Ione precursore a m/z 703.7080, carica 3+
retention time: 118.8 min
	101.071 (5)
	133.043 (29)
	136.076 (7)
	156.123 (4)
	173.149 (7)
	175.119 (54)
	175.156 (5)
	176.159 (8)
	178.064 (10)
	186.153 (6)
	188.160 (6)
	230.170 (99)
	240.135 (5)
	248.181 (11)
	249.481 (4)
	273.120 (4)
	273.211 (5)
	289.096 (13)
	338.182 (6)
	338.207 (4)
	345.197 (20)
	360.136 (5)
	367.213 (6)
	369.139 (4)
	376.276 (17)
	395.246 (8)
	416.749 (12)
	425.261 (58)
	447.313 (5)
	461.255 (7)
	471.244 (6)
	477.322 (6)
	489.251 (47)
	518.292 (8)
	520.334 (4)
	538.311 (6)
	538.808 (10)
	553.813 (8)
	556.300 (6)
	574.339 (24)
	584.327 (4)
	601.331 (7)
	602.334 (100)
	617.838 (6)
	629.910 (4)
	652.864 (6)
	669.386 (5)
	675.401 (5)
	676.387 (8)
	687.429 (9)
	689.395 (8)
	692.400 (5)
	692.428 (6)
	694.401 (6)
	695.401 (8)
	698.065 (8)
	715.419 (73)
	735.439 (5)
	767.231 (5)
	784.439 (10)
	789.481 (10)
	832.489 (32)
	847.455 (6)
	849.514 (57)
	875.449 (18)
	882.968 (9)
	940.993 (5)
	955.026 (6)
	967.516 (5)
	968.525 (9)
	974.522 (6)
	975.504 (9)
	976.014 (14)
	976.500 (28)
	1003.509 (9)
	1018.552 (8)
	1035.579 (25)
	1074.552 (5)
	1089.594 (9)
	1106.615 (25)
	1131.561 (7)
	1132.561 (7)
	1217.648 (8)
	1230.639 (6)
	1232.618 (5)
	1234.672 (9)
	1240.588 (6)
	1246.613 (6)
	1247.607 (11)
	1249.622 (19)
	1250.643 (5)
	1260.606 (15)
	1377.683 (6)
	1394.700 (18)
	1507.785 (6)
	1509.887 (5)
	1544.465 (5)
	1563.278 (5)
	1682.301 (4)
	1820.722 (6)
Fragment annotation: 101.071 (imm. Q) | 133.043 (imm. C(cam)) | 136.076 (imm. Y) | 175.119 (y1) | 230.170 (whole tag) | 289.096 (C[+57.0215]Q internal) | 338.182 (y2) | 345.197 (b1) | 360.136 (C[+57.0215]QA internal) | 416.749 (y5-NH3²⁺) | 425.261 (y5²⁺) | 461.255 (a3) | 471.244 (b3-H2O) | 489.251 (b3) | 518.292 (y7²⁺) | 553.813 (y8²⁺) | 574.339 (a4) | 584.327 (b4-H2O) | 602.334 (b4) | 617.838 (y9²⁺) | 675.401 (PGK[+229.1629]Y internal) | 687.429 (a5) | 715.419 (b5) | 735.439 (y4-NH3) | 832.489 (y5-NH3) | 847.455 (a6) | 849.514 (y5) | 875.449 (b6) | 882.968 (y14²⁺) | 975.504 (a7) | 1003.509 (b7) | 1018.552 (y7-NH3) | 1035.579 (y7) | 1074.552 (b8) | 1089.594 (y8-NH3) | 1106.615 (y8) | 1131.561 (b9) | 1132.561 (b9 M+1) | 1217.648 (y9-NH3) | 1232.618 (a10) | 1234.672 (y9) | 1260.606 (b10) | 1377.683 (y10-NH3) | 1394.700 (y10) | 1507.785 (y11)
Sequences that fit:
1) [+229.1629]-DGSLIC[+57.0215]QAGEPGK[+229.1629]YR: high
Calculated mass: 2108.1090 Da; Precursor error: -3.2 ppm; Share of listed intensity explained: 69%; Backbone bonds with an ion: 11 of 14; Source protein: Myomesin 2 (Myom2, Q14BI5); Position in protein: 190-204; Observed mass: 2108.102 Da; Stretches of unproven order: G2-S3, P11-K13

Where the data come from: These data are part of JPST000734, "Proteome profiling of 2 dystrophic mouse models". Sample organism: Mus musculus. Experimental condition: strain: C57BL/6 background; material: tibialis anterior muscle; health: mixed: healthy and Duchenne muscular dystrophy models; time: 16 weeks of age; multiplexed genotypes: wild type, mdx, mdx52 (3 mice each). Proteolysis was carried out with trypsin. Fragmentation was carried out by HCD, with Q Exactive as the instrument.